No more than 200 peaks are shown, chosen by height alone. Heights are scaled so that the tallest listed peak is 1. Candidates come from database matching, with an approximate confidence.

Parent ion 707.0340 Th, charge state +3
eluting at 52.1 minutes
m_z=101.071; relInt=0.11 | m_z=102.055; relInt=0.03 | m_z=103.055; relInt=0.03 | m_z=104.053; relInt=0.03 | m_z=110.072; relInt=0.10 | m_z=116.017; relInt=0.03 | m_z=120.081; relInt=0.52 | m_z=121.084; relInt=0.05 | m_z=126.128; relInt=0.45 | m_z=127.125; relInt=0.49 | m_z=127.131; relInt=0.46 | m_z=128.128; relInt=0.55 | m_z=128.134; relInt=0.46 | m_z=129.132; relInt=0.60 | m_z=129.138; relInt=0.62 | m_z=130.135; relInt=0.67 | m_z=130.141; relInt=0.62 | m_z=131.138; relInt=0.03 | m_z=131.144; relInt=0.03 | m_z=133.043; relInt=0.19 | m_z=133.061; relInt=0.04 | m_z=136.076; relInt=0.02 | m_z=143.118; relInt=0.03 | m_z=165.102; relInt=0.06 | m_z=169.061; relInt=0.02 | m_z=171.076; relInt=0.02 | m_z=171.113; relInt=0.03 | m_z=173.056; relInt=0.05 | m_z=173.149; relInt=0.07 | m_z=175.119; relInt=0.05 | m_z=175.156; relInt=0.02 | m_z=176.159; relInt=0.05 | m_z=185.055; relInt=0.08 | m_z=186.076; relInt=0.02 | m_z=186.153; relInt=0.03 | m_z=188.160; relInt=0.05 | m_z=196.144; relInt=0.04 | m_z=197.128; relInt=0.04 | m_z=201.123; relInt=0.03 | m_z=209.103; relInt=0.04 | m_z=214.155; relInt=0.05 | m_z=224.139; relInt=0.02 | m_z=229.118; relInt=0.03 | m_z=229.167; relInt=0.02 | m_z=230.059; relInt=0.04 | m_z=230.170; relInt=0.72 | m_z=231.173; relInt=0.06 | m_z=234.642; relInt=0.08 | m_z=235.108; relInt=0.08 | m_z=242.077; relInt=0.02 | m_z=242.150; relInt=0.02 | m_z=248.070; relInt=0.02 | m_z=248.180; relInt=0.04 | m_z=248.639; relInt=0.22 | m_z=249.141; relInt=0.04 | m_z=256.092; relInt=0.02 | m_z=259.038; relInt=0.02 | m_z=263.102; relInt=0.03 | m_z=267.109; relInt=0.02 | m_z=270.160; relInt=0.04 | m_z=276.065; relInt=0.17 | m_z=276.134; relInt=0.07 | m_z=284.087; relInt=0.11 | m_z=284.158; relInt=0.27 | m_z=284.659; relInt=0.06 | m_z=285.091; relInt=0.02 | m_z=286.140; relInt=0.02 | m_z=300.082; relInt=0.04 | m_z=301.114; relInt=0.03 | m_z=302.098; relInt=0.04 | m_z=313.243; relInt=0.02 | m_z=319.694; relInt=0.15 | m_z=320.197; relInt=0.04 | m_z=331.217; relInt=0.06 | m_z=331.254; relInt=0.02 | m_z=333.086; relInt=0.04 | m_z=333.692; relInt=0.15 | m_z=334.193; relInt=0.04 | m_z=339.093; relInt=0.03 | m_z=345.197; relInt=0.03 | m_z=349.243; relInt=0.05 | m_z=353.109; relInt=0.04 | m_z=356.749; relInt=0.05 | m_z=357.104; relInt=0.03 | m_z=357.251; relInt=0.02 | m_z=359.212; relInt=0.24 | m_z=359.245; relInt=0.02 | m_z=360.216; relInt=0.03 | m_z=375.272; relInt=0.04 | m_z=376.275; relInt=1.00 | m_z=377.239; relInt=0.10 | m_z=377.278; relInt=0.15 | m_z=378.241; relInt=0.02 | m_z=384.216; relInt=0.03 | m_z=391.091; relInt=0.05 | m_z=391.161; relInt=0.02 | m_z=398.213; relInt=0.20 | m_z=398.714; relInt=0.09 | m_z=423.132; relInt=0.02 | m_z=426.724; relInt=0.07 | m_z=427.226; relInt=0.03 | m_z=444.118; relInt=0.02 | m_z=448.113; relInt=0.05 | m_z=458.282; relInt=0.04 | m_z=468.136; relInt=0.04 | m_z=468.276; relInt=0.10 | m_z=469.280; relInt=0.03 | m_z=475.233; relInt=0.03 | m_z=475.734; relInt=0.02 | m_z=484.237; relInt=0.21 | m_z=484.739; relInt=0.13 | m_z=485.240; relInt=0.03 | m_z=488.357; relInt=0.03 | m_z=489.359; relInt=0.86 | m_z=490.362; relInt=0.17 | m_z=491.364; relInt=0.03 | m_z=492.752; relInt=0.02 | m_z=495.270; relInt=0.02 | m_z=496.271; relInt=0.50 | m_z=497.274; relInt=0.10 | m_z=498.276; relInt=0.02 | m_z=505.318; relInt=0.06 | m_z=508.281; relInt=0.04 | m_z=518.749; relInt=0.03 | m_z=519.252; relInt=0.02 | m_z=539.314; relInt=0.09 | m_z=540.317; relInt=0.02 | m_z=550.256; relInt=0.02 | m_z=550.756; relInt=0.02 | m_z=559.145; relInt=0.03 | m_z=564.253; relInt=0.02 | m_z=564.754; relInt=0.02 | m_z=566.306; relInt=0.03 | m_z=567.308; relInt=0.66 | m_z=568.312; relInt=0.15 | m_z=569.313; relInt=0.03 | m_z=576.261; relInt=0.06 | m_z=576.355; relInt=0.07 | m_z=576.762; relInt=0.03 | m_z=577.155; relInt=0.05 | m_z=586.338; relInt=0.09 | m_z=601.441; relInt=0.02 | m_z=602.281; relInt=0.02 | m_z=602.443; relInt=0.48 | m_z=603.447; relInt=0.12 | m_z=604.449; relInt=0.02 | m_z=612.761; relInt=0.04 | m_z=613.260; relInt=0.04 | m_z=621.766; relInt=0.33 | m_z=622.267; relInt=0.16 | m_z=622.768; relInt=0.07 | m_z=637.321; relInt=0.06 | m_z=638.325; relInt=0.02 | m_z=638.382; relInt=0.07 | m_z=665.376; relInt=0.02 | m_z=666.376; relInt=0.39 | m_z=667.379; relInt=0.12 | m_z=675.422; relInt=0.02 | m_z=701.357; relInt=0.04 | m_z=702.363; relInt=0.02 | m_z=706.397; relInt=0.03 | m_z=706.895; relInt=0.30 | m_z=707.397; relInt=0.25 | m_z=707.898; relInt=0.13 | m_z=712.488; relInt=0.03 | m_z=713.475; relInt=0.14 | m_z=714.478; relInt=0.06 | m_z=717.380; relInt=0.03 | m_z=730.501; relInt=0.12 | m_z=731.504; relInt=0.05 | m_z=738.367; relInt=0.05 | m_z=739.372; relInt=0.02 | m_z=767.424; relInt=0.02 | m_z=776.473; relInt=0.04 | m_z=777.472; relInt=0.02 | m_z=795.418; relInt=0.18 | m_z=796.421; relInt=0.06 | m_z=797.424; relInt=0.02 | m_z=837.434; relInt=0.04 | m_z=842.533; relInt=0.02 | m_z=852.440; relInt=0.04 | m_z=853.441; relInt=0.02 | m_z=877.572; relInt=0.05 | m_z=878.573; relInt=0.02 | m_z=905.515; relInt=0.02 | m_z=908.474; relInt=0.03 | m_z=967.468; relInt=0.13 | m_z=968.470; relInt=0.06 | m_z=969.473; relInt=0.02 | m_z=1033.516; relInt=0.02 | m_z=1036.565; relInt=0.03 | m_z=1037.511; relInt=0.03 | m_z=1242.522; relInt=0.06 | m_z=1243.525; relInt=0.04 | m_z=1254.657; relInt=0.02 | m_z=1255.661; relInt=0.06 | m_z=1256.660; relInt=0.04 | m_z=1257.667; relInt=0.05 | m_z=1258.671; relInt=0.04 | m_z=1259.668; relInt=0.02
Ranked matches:
1. (tmt)-EHAVEGDC(cam)DFQLLK(tmt): near certain, 99%
Modified residues: a TMT 6/10/11-plex tag on the N-terminus, carbamidomethylation on C8 and a TMT 6/10/11-plex tag on K14; Theoretical neutral mass: 2118.0821 Da; Precursor error: -0.9 ppm; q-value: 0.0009; Protein's organism: Homo sapiens; Neutral mass: 2118.080 Da; Order not fixed by the main ion series: none
What each peak is:
  101.071 imm(Q)
  102.055 imm(E)
  110.072 imm(H)
  120.081 imm(F)
  121.084 imm(F) isotope
  126.128 reporter ion
  127.125 reporter ion
  127.131 reporter ion
  128.128 reporter ion
  128.134 reporter ion
  129.132 reporter ion
  129.138 reporter ion
  130.135 reporter ion
  130.141 reporter ion
  131.138 reporter ion
  131.144 reporter ion
  133.043 imm(C(cam))
  143.118 int(AV-CO)
  171.113 int(AV)
  173.056 int(GD)
  201.123 int(VE-CO)
  209.103 int(HA)
  214.155 int(QL-CO)
  229.118 int(VE)
  230.170 intact tag
  231.173 intact tag isotope
  235.108 int(DF-CO)
  242.150 int(QL)
  248.070 int(DC(cam)-CO)
  248.639 b2++
  249.141 b2++ isotope
  263.102 int(DF)
  276.065 int(DC(cam))
  276.134 int(FQ)
  284.087 int(EGD-H2O)
  284.158 b3++
  284.659 b3++ isotope
  285.091 int(EGD-H2O) isotope
  286.140 int(VEG)
  302.098 int(EGD)
  331.217 a1
  333.086 int(GDC(cam))
  333.692 b4++
  334.193 b4++ isotope
  359.212 b1
  359.245 y1-NH3
  360.216 b1 isotope
  376.275 y1
  377.278 y1 isotope
  391.091 int(DC(cam)D)
  391.161 int(DFQ)
  398.213 b5++
  398.714 b5++ isotope
  423.132 int(C(cam)DF)
  426.724 b6++
  427.226 b6++ isotope
  448.113 int(GDC(cam)D)
  468.276 a2
  469.280 a2 isotope
  475.233 b7-H2O++
  475.734 b7-H2O++ isotope
  484.237 b7++
  484.739 b7++ isotope
  485.240 b7++ 2nd isotope
  489.359 y2
  490.362 y2 isotope
  491.364 y2 2nd isotope
  496.271 b2
  497.274 b2 isotope
  498.276 b2 2nd isotope
  539.314 a3
  540.317 a3 isotope
  564.253 b8++
  564.754 b8++ isotope
  567.308 b3
  568.312 b3 isotope
  569.313 b3 2nd isotope
  602.443 y3
  603.447 y3 isotope
  604.449 y3 2nd isotope
  612.761 b9-H2O++
  613.260 b9-H2O++ isotope
  621.766 b9++
  622.267 b9++ isotope
  622.768 b9++ 2nd isotope
  638.382 a4
  666.376 b4
  667.379 b4 isotope
  701.357 p-NH3+++
  712.488 y4-H2O
  713.475 y4-NH3
  714.478 y4-NH3 isotope
  730.501 y4
  731.504 y4 isotope
  767.424 a5
  795.418 b5
  796.421 b5 isotope
  797.424 b5 2nd isotope
  852.440 b6
  853.441 b6 isotope
  877.572 y5
  878.573 y5 isotope
  967.468 b7
  968.470 b7 isotope
  969.473 b7 2nd isotope
  1242.522 b9
  1243.525 b9 isotope
Probable second peptide in the scan: (tmt)-FMETVAEK(tmt), charge 2, m/z 706.90; its peaks: y2 505.318, b2 508.281, y3 576.355, b3 637.321, y4 675.422, b4 738.367, y5 776.473, b5 837.434, y6 905.515, b6 908.474, b7 1037.511

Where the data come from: The sample was obtained from Homo sapiens. Sample conditions: run type: fraction series; material: corneal stroma tissue (surgical lenticule); clinical group: myopia; tmt channels: low myopia (3 pools) and high myopia (3 pools); fraction: fraction 5. Digestion of the proteins employed trypsin. Precursors were fragmented using HCD; instrument: Q Exactive.